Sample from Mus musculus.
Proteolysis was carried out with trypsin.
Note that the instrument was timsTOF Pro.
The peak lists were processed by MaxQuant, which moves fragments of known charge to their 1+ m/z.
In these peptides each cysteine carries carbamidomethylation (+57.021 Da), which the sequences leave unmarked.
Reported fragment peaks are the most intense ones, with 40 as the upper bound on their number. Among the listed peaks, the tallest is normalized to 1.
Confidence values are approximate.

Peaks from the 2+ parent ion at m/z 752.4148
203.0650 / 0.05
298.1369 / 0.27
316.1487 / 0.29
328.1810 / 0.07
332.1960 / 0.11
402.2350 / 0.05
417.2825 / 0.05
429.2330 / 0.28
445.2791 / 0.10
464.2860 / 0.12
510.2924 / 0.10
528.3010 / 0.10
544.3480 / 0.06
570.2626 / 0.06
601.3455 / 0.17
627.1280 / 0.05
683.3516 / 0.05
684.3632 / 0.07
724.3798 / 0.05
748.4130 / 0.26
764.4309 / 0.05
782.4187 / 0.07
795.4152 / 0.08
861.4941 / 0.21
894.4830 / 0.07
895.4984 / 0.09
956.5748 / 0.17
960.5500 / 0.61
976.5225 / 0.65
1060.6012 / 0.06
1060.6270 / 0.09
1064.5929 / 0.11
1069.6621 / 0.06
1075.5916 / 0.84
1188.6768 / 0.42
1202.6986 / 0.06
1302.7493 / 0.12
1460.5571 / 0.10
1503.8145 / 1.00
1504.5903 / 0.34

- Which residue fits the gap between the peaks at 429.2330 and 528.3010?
  The separation is 99.0680, consistent with valine (V) at residue mass 99.0684.

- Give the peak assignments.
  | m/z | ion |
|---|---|
| 464.2860 | y4 |
| 601.3455 | y5 +H |
| 748.4130 | y6 +F |
| 861.4941 | y7 +I |
| 976.5225 | y8 +D |
| 1075.5916 | y9 +V |
| 1188.6768 | y10 +I |
| 203.0650 | b2 +DS |
| 316.1487 | b3 +I |
| 429.2330 | b4 +I |
| 528.3010 | b5 +V |
| 298.1369 | b3-H2O |
| 510.2924 | b5-H2O |
| 1503.8145 | precursor |

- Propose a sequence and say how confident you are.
  DSIIVDIFHGLFK
Est. probability: 99%

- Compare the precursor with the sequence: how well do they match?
  Theoretical m/z = 752.4139, thus error = +1.2 ppm.

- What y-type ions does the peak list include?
  y4, y5, y6, y7, y8, y9 and y10.

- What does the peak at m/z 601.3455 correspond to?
  The annotation at m/z 601.3455 is y5, which stands for the last 5 residues (HGLFK), charge 1+.

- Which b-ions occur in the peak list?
  b2, b3, b4 and b5.